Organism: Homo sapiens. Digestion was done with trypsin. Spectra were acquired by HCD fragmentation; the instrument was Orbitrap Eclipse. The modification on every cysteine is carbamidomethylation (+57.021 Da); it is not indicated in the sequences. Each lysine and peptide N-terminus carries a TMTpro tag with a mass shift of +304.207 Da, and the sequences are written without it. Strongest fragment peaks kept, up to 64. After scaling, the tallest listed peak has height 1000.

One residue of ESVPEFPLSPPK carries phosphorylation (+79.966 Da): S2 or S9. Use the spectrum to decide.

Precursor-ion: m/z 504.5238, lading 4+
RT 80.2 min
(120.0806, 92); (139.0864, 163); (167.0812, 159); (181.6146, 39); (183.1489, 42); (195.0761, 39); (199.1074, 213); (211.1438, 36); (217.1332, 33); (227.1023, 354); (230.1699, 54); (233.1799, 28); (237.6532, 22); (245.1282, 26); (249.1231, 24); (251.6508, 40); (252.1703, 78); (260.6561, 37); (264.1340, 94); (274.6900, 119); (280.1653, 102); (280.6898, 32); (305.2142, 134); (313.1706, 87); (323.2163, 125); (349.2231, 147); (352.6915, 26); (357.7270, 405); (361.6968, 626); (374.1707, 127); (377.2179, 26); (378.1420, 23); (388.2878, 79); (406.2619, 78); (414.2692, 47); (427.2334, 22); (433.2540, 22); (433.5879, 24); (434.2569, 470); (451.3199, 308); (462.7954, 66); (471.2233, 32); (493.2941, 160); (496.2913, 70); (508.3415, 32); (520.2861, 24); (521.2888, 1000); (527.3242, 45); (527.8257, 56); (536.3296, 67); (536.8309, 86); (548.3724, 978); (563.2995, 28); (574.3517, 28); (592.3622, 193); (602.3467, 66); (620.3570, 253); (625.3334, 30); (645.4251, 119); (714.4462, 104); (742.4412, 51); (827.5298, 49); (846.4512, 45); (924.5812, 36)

The residue carrying it is S9: ESVPEFPLS(+79.97)PPK. The assignment to S9 agrees with b2 at 521.2888, b3 at 620.3570 and b5 at 846.4512, while the assignment to S2 does not.

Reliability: 99%
Interpreted peaks:
| m/z | ion |
|---|---|
| 451.3199 | y1 |
| 548.3724 | y2 |
| 274.6900 | y2^2 |
| 645.4251 | y3 |
| 323.2163 | y3^2 |
| 434.2569 | b1 |
| 521.2888 | b2 |
| 620.3570 | b3 |
| 846.4512 | b5 |
| 714.4462 | y4-H3PO4 |
| 357.7270 | y4-H3PO4^2 |
| 827.5298 | y5-H3PO4 |
| 414.2692 | y5-H3PO4^2 |
| 924.5812 | y6-H3PO4 |
| 462.7954 | y6-H3PO4^2 |
| 536.3296 | y7-H3PO4^2 |
| 602.3467 | b3-H2O |
| 406.2619 | a1 |
| 493.2941 | a2 |
| 592.3622 | a3 |
| 183.1489 | int. PL-CO |
| 199.1074 | int. PE-CO |
| 211.1438 | int. PL |
| 217.1332 | int. FP-CO |
| 227.1023 | int. PE |
| 245.1282 | int. FP |
| 374.1707 | int. PEF |
| 378.1420 | int. PLS(+79.97) |
| 471.2233 | int. PEFP |
| 120.0806 | F immonium |
| 305.2142 | intact tag |
| 536.8309 | y7-H3PO4^2 isotope |